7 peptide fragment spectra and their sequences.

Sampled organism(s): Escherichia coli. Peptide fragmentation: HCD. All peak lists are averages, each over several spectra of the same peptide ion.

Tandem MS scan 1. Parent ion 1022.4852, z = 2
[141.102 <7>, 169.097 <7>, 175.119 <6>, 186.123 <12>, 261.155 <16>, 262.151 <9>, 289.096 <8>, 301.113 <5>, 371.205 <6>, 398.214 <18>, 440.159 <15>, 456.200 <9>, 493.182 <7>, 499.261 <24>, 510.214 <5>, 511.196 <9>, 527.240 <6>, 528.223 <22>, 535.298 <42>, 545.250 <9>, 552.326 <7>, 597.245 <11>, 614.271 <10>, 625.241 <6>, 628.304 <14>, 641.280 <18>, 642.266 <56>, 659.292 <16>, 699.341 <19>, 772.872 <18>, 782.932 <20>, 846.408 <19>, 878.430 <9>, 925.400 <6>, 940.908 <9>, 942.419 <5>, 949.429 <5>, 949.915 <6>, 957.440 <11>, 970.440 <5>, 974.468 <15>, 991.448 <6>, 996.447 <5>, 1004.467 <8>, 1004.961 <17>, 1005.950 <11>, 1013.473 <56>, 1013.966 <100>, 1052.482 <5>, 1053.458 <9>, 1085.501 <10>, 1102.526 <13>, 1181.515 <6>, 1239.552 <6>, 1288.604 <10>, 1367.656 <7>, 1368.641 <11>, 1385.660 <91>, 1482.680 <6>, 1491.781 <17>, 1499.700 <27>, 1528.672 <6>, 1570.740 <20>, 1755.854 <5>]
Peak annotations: 371.205 y3, 628.304 y5, 940.908 b17-NH3²⁺, 949.429 b17²⁺, 949.915 b17²⁺ iso1, 996.447 y8-NH3, 1013.473 y8, 1013.966 parent-NH3²⁺, 1085.501 b11-NH3, 1102.526 b11, 1288.604 y10
Sequence: QGIQGQGSFQAQWQESHK (0.90)
Mods: none
Source protein: Protein AsmA (asmA, P28249)
Position in protein: 235-252
Order not fixed by the main ion series: Q1-S8, F9-Q10, Q12-W13, Q14-E15, S16-H17

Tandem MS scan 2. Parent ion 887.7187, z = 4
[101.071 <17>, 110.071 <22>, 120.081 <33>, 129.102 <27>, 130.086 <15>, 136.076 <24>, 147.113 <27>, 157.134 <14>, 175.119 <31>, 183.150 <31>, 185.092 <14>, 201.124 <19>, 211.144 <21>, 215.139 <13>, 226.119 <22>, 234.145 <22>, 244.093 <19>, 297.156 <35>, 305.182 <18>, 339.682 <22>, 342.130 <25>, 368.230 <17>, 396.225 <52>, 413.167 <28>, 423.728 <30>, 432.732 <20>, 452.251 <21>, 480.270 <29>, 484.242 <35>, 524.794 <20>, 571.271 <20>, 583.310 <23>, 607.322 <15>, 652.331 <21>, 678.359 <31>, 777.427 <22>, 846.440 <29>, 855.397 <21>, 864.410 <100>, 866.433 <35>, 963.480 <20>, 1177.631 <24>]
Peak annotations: 101.071 Q immonium, 120.081 F immonium, 129.102 y1-H2O, 130.086 y1-NH3, 147.113 y1, 183.150 int PI-CO, 185.092 int SP, 201.124 int SI, 211.144 int PI, 215.139 int IT, 226.119 b2, 234.145 y2, 244.093 int DQ, 297.156 b3, 305.182 y3, 342.130 int PDE, 368.230 a4, 396.225 b4, 413.167 int PDEA, 452.251 y4, 484.242 int PITGD, 583.310 int PITGDV, 607.322 b6, 652.331 y6, 678.359 b7, 777.427 b8, 864.410 y8, 963.480 y9, 1177.631 b12
Sequence: PQAVPNAVSIAELVSPITGDVVALDQVPDEAFASK (0.90)
Mods: none
Source protein: PTS system N-acetylglucosamine-specific EIICBA component (nagE, P09323)
Position in protein: 489-523
Order not fixed by the main ion series: P1-Q2, P5-N6, S9-E12, L13-Q26, P28-D29, E30-A31

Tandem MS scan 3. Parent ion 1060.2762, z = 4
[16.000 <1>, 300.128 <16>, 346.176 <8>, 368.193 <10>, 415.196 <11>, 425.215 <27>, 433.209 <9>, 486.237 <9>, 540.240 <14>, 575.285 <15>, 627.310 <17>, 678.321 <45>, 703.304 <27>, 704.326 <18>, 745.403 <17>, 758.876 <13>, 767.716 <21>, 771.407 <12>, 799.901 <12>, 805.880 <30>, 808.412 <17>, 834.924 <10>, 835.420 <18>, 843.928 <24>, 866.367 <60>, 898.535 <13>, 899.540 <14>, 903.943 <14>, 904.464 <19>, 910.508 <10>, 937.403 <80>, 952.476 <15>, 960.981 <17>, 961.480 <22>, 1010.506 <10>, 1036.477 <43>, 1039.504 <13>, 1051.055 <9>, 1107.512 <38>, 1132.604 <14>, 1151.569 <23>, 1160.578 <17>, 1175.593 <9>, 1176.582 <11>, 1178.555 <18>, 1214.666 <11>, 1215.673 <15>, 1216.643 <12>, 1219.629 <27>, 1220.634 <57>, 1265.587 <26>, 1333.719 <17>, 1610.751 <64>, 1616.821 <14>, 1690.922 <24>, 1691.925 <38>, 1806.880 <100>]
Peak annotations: 300.128 int QNG, 346.176 int PTF, 425.215 y3, 433.209 int PTFS, 540.240 y4, 575.285 int PTFSAA, 703.304 y5, 758.876 b13²⁺, 799.901 b14-NH3²⁺, 805.880 y14²⁺, 808.412 b14²⁺, 834.924 b15-H2O²⁺, 835.420 b15-NH3²⁺, 843.928 b15²⁺, 866.367 y6, 903.943 y16²⁺, 937.403 y7, 952.476 b17-NH3²⁺, 960.981 b17²⁺, 961.480 b17²⁺ iso1, 1010.506 b18²⁺, 1036.477 y8, 1107.512 y9, 1151.569 b21-NH3²⁺, 1178.555 y10, 1265.587 y11, 1610.751 y14, 1806.880 y16
Sequence: QIADDYQQALRDVVAYAVQNGIPVPTFSAAVAYYDSYR (0.90)
Mods: none
Source protein: 6-phosphogluconate dehydrogenase, decarboxylating (gnd, P00350)
Position in protein: 395-432
Order not fixed by the main ion series: Q1-V13, Y16-A17, Q19-I22, P23-V24, P25-F27, S36-R38

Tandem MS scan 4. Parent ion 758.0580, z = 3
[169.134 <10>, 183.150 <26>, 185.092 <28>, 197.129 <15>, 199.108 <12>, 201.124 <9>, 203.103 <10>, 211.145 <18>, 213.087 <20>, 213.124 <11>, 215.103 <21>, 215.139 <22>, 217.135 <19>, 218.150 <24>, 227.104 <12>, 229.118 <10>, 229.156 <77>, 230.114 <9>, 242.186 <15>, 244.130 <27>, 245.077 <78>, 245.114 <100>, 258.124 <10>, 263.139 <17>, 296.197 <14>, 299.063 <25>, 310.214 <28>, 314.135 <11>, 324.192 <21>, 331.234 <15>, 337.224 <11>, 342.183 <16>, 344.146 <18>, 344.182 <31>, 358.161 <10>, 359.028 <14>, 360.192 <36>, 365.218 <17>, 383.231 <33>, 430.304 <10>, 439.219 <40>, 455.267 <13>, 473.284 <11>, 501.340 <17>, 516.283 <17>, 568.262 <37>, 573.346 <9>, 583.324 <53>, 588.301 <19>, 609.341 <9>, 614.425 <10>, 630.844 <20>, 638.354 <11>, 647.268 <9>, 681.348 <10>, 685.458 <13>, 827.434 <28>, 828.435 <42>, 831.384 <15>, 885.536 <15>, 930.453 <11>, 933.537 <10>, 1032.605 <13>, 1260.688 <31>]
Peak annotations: 197.129 a2, 201.124 y2-NH3, 218.150 y2, 296.197 a3, 324.192 b3, 331.234 y3, 344.146 int VDE, 344.182 int EIT, 358.161 int DEI, 430.304 y4, 439.219 b4, 501.340 y5, 568.262 b5, 614.425 y6, 630.844 y12²⁺, 647.268 int PDYEAA, 681.348 b6, 685.458 y7, 885.536 y9, 1260.688 y12
Sequence: Q[Gln->pyro-Glu]LVDEITTEPDYEAALAVLKA (0.99)
Mods: cyclisation to pyroglutamate on Q1
Source protein: Thiol peroxidase (tpx, P0A862)
Position in protein: 148-168
Order not fixed by the main ion series: Q1-V3, T7-E9, P10-Y12, E13-A14, K20-A21

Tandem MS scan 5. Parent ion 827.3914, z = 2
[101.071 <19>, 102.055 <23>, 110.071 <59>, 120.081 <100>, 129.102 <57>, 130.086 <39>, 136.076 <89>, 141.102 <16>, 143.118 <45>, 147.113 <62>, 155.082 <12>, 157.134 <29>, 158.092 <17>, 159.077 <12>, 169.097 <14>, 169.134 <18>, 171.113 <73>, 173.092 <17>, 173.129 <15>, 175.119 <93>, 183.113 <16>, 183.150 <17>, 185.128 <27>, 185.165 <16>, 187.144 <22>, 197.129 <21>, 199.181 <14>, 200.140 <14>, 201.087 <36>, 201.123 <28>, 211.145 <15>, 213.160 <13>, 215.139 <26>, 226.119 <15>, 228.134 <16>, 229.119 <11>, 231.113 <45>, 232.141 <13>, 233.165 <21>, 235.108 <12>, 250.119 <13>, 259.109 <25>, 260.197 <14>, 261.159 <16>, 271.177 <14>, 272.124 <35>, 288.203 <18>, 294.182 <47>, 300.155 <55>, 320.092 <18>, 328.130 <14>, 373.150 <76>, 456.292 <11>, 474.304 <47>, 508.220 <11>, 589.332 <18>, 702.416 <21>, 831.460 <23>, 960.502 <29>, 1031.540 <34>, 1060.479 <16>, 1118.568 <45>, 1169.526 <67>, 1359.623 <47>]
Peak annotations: 102.055 E immonium, 120.081 F immonium, 136.076 Y immonium, 158.092 y1-NH3, 175.119 y1, 231.113 a2, 259.109 b2, 271.177 y2-NH3, 288.203 y2, 373.150 b3, 456.292 y4-H2O, 474.304 y4, 589.332 y5, 702.416 y6, 831.460 y7, 960.502 y8, 1031.540 y9, 1118.568 y10
Sequence: Q[Gln->pyro-Glu]FNYSAEELDSVIR (0.99)
Mods: cyclisation to pyroglutamate on Q1
Source protein: Glutamate synthase [NADPH] large chain (gltB, P09831)
Position in protein: 460-473
Order not fixed by the main ion series: Q1-F2, S11-V12

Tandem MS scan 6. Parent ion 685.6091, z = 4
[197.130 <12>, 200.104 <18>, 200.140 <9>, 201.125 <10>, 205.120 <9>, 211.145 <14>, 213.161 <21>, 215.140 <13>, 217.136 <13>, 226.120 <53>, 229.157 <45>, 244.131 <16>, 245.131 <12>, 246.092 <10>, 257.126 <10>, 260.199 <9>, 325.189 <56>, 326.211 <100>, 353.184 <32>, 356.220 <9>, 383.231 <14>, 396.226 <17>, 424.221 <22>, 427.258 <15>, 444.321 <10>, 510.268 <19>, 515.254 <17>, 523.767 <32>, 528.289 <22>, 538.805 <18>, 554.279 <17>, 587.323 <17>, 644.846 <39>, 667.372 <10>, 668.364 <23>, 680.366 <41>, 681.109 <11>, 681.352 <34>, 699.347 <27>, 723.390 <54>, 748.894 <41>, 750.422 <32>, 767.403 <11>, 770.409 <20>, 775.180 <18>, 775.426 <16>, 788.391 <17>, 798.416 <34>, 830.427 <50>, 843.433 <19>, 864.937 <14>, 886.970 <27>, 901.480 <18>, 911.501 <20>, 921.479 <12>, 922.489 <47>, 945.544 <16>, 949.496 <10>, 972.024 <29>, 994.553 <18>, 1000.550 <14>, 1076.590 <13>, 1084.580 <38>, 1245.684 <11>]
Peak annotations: 200.104 b2, 257.126 b3, 325.189 int PQV, 353.184 b4-NH3, 396.226 int PQVA, 424.221 b5-NH3, 538.805 y10²⁺, 554.279 b6-H2O, 644.846 y12²⁺, 680.366 y13²⁺, 681.109 parent-H2O⁴⁺, 681.352 parent-NH3⁴⁺, 723.390 y20³⁺, 748.894 y14²⁺, 830.427 y15²⁺, 886.970 y16²⁺, 922.489 y17²⁺, 949.496 b10-H2O, 972.024 y18²⁺, 1084.580 y20²⁺
Sequence: QAGIAMPQVAIYHAPDINAFATGARR (0.90)
Mods: none
Source protein: Protease HtpX (htpX, P23894)
Position in protein: 88-113
Order not fixed by the main ion series: Q1-A2, I4-M6, P7-Q8, P15-D16, I17-R26

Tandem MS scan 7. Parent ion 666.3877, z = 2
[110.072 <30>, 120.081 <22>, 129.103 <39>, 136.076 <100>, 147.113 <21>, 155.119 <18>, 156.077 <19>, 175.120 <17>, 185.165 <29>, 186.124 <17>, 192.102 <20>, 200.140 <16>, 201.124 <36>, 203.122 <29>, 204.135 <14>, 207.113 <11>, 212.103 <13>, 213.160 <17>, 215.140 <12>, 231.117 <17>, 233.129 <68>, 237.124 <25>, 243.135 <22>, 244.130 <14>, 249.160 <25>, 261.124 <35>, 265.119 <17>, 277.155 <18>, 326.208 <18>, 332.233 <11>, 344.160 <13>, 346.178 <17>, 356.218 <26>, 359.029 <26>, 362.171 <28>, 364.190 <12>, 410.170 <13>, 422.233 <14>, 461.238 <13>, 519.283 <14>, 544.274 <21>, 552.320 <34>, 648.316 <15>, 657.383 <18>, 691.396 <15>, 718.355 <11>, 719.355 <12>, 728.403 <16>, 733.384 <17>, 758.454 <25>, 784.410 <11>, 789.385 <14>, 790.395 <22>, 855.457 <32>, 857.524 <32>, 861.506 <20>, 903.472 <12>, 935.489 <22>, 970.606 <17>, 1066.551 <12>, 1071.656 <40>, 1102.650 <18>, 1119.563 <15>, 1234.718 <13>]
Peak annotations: 129.103 y1-H2O, 136.076 Y immonium, 147.113 y1, 233.129 a2, 261.124 b2, 332.233 y3, 344.160 b3-H2O, 362.171 b3, 657.383 parent-H2O²⁺, 758.454 y7, 857.524 y8, 970.606 y9, 1071.656 y10, 1234.718 y11
Sequence: PYTIVNQALGKK (0.99)
Mods: none
Order not fixed by the main ion series: N6-L9, G10-K11